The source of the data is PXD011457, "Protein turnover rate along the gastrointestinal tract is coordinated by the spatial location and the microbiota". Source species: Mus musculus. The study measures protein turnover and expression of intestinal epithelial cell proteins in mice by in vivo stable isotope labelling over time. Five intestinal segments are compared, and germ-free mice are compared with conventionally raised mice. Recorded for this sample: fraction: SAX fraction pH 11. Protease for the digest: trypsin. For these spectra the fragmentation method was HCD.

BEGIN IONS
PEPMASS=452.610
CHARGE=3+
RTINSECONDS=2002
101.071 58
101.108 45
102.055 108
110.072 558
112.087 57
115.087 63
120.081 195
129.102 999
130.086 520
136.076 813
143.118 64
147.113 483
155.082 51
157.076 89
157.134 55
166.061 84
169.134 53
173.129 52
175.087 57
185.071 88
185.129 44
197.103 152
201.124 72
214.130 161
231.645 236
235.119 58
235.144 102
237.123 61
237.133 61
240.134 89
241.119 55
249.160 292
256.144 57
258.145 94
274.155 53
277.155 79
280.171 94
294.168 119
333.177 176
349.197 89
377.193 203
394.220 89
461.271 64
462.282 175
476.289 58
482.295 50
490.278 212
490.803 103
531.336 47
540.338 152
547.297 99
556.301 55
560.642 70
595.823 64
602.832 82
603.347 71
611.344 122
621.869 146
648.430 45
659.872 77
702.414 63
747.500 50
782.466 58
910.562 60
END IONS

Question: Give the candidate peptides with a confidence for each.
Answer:
1. IYVHRLIKGEK	0.99

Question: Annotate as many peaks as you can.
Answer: 129.102 [y1-H2O]; 136.076 [immonium Y]; 110.072 [immonium H]; 130.086 [y1-NH3]; 147.113 [y1]; 249.160 [a2]; 333.177 [y3]; 540.338 [y9++]; 621.869 [y10++]; 294.168 [int HR]; 102.055 [immonium E]; 490.803 [y8++]; 258.145 [y2-H2O]; 277.155 [b2]; 461.271 [y4]; 237.133 [int VH]; 782.466 [b6]; 112.087 [immonium R-NH3]; 556.301 [int YVHR]; 482.295 [y8-NH3++]; 531.336 [y9-H2O++]; 101.108 [immonium K]